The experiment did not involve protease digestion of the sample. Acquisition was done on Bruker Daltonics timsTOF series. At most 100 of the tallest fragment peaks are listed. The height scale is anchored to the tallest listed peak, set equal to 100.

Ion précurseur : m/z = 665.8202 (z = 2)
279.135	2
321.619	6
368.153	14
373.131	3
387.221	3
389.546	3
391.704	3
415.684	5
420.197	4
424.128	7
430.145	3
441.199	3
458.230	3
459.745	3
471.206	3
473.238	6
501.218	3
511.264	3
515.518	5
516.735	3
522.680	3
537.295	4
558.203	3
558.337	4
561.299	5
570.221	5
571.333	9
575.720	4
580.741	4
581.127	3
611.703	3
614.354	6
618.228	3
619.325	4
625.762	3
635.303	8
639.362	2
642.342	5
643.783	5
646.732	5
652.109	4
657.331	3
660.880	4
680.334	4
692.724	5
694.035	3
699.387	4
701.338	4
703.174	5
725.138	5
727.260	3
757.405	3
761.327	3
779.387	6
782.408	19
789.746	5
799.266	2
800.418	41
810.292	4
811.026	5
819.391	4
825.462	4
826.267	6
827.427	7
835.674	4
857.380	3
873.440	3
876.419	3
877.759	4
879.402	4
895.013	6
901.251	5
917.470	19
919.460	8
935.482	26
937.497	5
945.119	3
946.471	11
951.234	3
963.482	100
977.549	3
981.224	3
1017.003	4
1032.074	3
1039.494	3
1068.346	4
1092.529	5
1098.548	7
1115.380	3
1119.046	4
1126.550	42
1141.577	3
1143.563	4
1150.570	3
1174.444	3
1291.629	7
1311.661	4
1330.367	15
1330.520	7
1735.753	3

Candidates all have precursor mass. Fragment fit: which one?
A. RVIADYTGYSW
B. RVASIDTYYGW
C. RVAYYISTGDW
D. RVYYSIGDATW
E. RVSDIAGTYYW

Result: E, RVSDIAGTYYW. The number of matched b and y ions is 2 for A, 2 for B, 1 for C, 3 for D and 9 for E.

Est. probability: 99%
Fragment matches: b(9) = 963.482, b(10) = 1126.550, b(8) = 800.418, a(9) = 935.482, b(8)-18 = 782.408, y(2) = 368.153, b(9)-17 = 946.471, b(5) = 571.333, a(10) = 1098.548, b(9)-18^2 = 473.238, a(6) = 614.354, b(6) = 642.342, b(7) = 699.387, b(4)-17 = 441.199, b(8)-18^2 = 391.704, precursor-17^2 = 657.331, b(4) = 458.230, y(7) = 873.440